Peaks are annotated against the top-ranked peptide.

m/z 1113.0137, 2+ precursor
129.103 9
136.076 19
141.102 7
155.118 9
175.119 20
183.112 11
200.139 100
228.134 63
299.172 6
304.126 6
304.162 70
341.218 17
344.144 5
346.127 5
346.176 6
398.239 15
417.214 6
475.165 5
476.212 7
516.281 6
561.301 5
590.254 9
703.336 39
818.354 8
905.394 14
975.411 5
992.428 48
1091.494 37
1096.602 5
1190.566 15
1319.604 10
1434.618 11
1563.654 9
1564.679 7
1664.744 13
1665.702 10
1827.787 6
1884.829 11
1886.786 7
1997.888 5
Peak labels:
136.076 → immonium Y
175.119 → y1
200.139 → a2
228.134 → b2
304.162 → y2
341.218 → b3
344.144 → DEV internal
346.127 → TED internal
398.239 → b4
475.165 → TEDE internal
476.212 → y4
561.301 → b5
590.254 → y5
703.336 → y6
818.354 → y7
905.394 → y8
975.411 → y9-NH3
992.428 → y9
1091.494 → y10
1190.566 → y11
1319.604 → y12
1434.618 → y13
1827.787 → y16
1884.829 → y17
1997.888 → y18
Peptide matches:
1) NILGYTEDEVVSSDLNGDER (0.99)
Mods: none | Elemental formula: C92H145N25O39 | Matched intensity: 82% | Cleavages seen: 16 of 19 | Measured neutral mass: 2224.013 Da | Residues the ladder does not order: N1-I2, T6-E7, G17-D18

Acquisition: Conditions of this sample: material: conidial surface peptides (trypsin shaving); medium: potato dextrose agar. Proteolysis: trypsin. Instrument of acquisition: Q Exactive HF.